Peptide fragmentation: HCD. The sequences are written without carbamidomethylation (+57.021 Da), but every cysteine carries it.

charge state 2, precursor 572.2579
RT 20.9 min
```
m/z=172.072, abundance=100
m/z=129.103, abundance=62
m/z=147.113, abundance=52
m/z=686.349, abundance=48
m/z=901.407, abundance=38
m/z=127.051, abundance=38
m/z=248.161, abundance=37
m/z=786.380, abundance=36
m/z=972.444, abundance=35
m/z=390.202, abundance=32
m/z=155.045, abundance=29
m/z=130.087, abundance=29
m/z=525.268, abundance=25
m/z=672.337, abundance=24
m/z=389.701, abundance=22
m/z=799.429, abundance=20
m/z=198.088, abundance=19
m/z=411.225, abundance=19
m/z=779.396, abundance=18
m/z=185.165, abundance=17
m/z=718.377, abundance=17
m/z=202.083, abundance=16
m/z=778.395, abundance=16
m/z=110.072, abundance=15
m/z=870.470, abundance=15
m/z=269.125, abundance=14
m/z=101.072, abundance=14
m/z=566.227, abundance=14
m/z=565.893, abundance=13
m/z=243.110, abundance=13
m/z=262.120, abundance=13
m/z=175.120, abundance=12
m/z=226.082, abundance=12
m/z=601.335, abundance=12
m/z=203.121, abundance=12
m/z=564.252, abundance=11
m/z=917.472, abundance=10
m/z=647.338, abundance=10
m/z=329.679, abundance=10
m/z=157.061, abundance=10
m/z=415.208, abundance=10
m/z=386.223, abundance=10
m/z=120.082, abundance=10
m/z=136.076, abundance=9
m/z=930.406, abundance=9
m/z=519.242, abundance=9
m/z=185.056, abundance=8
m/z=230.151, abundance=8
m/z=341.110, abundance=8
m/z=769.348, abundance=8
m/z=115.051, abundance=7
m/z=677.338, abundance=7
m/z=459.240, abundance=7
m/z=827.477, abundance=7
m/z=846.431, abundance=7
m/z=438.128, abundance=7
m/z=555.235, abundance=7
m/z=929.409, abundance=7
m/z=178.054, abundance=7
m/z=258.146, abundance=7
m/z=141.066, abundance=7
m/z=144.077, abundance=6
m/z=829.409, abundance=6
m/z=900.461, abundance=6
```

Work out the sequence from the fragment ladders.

Precursor (2+) at m/z 572.2579: neutral mass 1142.501 Da.

Series: y; read from: C-terminus; start: water plus a proton (19.018):
y1 147.113: +128.095 = K
y2 248.161: +101.048 = T
y3 411.225: +163.064 = Y
y4 525.268: +114.043 = N
y5 672.337: +147.069 = F
y6 786.380: +114.043 = N
y7 901.407: +115.027 = D
y8 972.444: +71.037 = A
How far from the last y ion to MH+? 171.06 = a mass that would fit G + N

Beginning at a proton (1.007), read the b ions from the N-terminus:
b2 172.072: +171.065 = a mass that would fit G + N
b3 243.110: +71.038 = A

Sequence with mass gaps: (171.065 Da)ADNFNYTK.

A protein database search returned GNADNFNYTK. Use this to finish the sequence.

GN accounts for the 171.065 gap (calc. 171.064).
Peptide mass: 1142.499 Da (calculated).

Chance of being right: 0.99
Peak labels: 172.072: b2, 129.103: y1-H2O, 147.113: y1, 901.407: y7, 248.161: y2, 786.380: y6, 972.444: y8, 155.045: b2-NH3, 130.087: y1-NH3, 525.268: y4, 672.337: y5, 411.225: y3, 243.110: b3, 262.120: int NF, 226.082: b3-NH3, 120.082: immonium F, 136.076: immonium Y, 230.151: y2-H2O, 341.110: b4-NH3, 769.348: y6-NH3, 144.077: a2